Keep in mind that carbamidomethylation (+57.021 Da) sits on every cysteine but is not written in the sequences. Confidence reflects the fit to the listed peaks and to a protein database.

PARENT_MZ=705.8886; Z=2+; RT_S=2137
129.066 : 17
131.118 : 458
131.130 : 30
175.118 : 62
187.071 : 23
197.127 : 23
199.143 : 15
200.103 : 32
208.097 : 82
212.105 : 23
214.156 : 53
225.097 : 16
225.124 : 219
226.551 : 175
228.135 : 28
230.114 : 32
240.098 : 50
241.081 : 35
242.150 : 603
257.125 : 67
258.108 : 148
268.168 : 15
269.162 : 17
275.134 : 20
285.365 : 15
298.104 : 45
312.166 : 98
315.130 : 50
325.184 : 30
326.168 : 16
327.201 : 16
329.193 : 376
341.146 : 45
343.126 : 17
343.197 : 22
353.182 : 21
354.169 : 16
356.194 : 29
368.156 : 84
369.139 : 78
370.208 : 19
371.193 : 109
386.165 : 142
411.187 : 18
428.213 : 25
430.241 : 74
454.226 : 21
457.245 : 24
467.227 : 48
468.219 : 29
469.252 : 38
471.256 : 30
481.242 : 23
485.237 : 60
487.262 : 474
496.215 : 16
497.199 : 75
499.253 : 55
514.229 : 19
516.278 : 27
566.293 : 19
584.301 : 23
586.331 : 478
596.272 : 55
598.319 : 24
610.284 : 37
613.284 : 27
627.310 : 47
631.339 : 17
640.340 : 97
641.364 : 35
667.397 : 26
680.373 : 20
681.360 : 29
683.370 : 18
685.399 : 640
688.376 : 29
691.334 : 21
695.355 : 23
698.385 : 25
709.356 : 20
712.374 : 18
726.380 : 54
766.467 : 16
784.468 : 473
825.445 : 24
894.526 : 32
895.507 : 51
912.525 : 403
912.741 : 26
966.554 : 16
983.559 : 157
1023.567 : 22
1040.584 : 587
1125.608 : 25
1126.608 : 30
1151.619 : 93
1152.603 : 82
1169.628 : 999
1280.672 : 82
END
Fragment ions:
175.118 y(1) +R
329.193 y(3) +PG
430.241 y(4) +T
487.262 y(5) +G
586.331 y(6) +V
685.399 y(7) +V
784.468 y(8) +V
912.525 y(9) +Q
983.559 y(10) +A
1040.584 y(11) +G
1169.628 y(12) +E
242.150 b(2) +LQ
371.193 b(3) +E
428.213 b(4) +G
499.253 b(5) +A
627.310 b(6) +Q
726.380 b(7) +V
825.445 b(8) +V
312.166 y(3)-NH3
469.252 y(5)-H2O
895.507 y(9)-NH3
1023.567 y(11)-NH3
1151.619 y(12)-H2O
1152.603 y(12)-NH3
640.340 y(13)-H2O++
225.124 b(2)-NH3
353.182 b(3)-H2O
354.169 b(3)-NH3
411.187 b(4)-NH3
481.242 b(5)-H2O
610.284 b(6)-NH3
709.356 b(7)-NH3
214.156 a(2)
471.256 a(5)
698.385 a(7)
129.066 internal GA
187.071 internal EG
199.143 internal VV
200.103 internal AQ
228.135 internal QV
230.114 internal QE-CO
240.098 internal QE-H2O
257.125 internal GAQ
258.108 internal QE
315.130 internal QEG
327.201 internal QVV
356.194 internal GAQV
386.165 internal QEGA
Proposed sequence: LQEGAQVVVGTPGR (secure)
Mods: none
Chemical formula: C60H103N19O20
Calculated monoisotopic mass: 1409.7627 Da
Explained intensity: 77%
Bond coverage: 11 of 13
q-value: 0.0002
Stretches of unproven order: L1-Q2, P12-G13

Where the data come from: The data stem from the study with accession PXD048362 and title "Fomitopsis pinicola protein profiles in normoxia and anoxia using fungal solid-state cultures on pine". The sample was prepared from Fomitopsis pinicola. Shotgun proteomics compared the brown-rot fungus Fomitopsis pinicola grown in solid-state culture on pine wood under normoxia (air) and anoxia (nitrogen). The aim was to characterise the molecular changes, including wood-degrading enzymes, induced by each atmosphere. Protein cleavage by trypsin. The mass spectrometer was Orbitrap Exploris 480.